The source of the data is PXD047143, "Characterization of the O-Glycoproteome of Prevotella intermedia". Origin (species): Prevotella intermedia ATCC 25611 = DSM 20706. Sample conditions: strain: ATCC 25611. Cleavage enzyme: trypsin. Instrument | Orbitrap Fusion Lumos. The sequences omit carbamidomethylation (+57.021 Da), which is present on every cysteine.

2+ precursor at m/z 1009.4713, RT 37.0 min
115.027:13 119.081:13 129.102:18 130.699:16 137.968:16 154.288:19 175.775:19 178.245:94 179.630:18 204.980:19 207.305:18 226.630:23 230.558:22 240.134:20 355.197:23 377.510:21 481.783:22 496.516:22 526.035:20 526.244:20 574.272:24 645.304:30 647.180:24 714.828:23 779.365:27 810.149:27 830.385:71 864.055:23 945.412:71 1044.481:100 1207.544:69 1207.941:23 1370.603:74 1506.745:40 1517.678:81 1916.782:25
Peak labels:
574.272	y5
645.304	y6 +A
830.385	y8 +NA
945.412	y9 +D
1044.481	y10 +V
1207.544	y11 +Y
1370.603	y12 +Y
1517.678	y13 +F
355.197	b4-H2O
Proposed peptide: VTATQFYYVDNAAGNNNR
Conf.: 0.90
Mods: none
Theoretical neutral mass: 2016.9290 Da
Error: -0.5 ppm
Bond coverage: 8 of 17
Order taken from the database: V1-Q5, N11-A12, G14-R18